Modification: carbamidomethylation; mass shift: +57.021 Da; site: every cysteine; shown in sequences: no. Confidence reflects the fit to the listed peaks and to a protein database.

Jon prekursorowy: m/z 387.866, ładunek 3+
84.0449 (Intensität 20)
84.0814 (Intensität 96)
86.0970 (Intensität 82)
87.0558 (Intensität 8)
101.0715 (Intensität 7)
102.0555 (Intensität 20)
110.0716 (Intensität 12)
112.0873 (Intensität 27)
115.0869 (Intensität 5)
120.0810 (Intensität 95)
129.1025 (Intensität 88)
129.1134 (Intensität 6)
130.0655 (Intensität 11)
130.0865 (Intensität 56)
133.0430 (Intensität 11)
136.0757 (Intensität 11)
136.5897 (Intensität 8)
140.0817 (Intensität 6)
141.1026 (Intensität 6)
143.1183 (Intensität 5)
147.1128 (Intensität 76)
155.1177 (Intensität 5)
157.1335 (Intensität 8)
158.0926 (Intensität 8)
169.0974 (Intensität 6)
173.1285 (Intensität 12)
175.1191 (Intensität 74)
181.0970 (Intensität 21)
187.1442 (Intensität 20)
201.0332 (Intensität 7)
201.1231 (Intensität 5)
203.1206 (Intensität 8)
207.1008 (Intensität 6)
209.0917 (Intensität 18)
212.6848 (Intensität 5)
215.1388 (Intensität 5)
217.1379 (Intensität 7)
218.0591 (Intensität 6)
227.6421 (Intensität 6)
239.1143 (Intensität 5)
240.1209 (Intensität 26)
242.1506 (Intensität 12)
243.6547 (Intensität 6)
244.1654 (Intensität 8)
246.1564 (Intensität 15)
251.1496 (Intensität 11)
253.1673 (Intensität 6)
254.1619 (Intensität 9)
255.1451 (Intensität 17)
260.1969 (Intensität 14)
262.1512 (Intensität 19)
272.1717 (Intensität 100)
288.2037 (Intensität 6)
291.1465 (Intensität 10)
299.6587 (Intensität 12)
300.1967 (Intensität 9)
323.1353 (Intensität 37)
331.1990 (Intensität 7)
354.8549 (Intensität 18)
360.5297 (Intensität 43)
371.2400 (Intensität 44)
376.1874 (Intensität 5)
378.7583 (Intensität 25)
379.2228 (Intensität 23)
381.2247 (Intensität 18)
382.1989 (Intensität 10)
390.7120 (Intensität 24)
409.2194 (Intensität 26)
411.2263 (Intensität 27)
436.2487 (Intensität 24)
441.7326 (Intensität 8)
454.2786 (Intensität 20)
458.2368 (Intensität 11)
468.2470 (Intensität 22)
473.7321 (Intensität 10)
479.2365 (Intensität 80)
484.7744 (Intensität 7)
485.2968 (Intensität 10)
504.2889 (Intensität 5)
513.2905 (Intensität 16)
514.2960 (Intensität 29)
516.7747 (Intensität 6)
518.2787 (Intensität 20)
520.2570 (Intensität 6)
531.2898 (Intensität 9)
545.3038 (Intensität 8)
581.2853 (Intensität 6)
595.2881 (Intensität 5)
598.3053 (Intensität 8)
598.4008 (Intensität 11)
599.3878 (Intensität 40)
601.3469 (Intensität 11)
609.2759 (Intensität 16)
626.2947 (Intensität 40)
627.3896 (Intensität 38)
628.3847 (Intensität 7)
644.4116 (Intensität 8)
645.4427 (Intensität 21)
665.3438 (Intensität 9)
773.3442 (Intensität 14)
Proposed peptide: EPNRFM(+15.99)VPR (prob. 0.99)
Modifications: oxidation on M6 | Matched intensity: 38% | Bonds covered: 8 of 8 | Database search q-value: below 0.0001 | From protein: Glycogen phosphorylase, muscle form (Pygm, Q9WUB3) | Position in protein: 594-602 | Organism: Mus musculus | Order not fixed by the main ion series: none
Peak annotations:
272.1717,y2+
120.0810,immonium F
479.2365,b4-H2O+
175.1191,y1+
371.2400,y3+
323.1353,b3-H2O+
112.0873,immonium R-NH3
411.2263,y6++
240.1209,b4-H2O++
436.2487,y7-CH4SO++
468.2470,y7++
454.2786,y4-CH4SO+
518.2787,y4+
84.0449,immonium E-H2O
102.0555,a1+
209.0917,b2-H2O+
255.1451,y2-NH3+
773.3442,b6-H2O+
601.3469,y5-CH4SO+
665.3438,y5+
254.1619,y2-H2O+
158.0926,y1-NH3+
87.0558,immonium N
136.5897,y2++
484.7744,y8-CH4SO++
516.7747,y8++
129.1134,immonium R

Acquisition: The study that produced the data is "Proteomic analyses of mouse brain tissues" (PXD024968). The origin of the sample is Mus musculus. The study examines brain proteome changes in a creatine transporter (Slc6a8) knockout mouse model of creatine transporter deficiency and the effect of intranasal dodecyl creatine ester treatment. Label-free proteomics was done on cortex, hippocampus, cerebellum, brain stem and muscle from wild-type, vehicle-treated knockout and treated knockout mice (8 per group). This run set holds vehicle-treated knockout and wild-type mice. Protease used: trypsin. Acquisition: HCD on Q Exactive HF.